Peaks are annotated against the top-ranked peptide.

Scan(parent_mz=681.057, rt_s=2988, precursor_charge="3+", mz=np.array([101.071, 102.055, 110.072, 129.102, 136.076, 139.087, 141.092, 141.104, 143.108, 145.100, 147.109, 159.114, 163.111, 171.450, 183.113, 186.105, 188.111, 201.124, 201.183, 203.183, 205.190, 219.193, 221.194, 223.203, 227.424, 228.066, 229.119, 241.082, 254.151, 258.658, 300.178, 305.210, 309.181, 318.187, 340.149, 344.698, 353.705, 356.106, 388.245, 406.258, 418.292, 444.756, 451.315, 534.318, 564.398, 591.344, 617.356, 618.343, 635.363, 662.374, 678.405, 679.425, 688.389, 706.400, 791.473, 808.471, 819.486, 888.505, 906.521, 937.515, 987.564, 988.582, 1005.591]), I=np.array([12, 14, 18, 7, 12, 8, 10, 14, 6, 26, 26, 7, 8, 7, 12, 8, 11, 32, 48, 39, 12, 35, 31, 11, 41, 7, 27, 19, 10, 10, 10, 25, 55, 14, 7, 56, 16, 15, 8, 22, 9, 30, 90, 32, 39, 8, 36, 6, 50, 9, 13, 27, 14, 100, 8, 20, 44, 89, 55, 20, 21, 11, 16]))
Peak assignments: 101.071 is imm. Q, 102.055 is imm. E, 183.113 is int IS-H2O, 201.124 is int IS, 229.119 is int VE, 305.210 is whole tag, 406.258 is b1, 451.315 is y1, 534.318 is b2, 564.398 is y2, 617.356 is b3-H2O, 618.343 is b3-NH3, 635.363 is b3, 678.405 is a4, 679.425 is y3, 688.389 is b4-H2O, 706.400 is b4, 808.471 is y4, 819.486 is b5, 888.505 is b6-H2O, 906.521 is b6, 937.515 is y5, 987.564 is b7-H2O, 1005.591 is b7
Possible sequences: {"(+304.21)-TQTAISVVEEDLK(+304.21)": 0.99}
Matched intensity: 54%; Bonds covered: 12 of 12; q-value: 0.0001; Organism: Capra hircus; Order not shown by the fragments: none

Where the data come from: The sample comes from Capra hircus. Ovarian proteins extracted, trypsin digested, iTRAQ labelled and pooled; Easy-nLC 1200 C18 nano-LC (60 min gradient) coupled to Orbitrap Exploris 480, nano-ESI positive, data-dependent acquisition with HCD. Recorded for this sample: strain: Anhui white goat; material: ovary; itraq mix: prepubertal and pubertal ovaries. The proteins had been digested by trypsin.